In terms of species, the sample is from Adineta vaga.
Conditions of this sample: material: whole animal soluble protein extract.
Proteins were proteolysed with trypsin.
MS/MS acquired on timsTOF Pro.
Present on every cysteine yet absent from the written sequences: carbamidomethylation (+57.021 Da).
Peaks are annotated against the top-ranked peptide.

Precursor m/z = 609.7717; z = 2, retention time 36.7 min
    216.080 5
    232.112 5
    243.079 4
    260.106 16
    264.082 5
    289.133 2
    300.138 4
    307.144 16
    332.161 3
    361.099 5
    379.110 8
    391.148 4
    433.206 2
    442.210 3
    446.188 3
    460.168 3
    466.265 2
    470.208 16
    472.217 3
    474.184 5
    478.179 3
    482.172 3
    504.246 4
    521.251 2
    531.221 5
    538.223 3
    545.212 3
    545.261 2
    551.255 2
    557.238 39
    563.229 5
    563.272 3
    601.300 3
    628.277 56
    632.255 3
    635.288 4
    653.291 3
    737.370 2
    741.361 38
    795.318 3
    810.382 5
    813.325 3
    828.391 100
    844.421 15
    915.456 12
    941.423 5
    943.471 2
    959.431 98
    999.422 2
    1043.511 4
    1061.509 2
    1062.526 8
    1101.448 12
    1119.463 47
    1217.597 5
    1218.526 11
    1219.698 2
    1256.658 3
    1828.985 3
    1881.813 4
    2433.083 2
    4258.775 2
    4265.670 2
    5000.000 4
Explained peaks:
- y2+, 307.144
- y3+, 470.208
- y4+, 557.238
- y5+, 628.277
- y6+, 741.361
- y7+, 828.391
- y8+, 959.431
- y9+, 1119.463
- b2+, 260.106
- b3+, 391.148
- b4+, 478.179
- y2-H2O+, 289.133
- y7-H2O+, 810.382
- y8-H2O+, 941.423
- y9-H2O+, 1101.448
- b4-H2O+, 460.168
- a2+, 232.112
- prec+, 1218.526
- int(CMS-H2O), 361.099
- int(CMS), 379.110
- int(ASYC), 482.172
Candidate peptides: {"VCMSLASYCK": "99%"}
PTMs: only the fixed ones | Monoisotopic mass: 1217.5243 Da | Mass error: +3.7 ppm | Share of listed intensity explained: 75% | Cleavages seen: 8 of 9 | Observed mass: 1217.529 Da | Order not fixed by the main ion series: C9-K10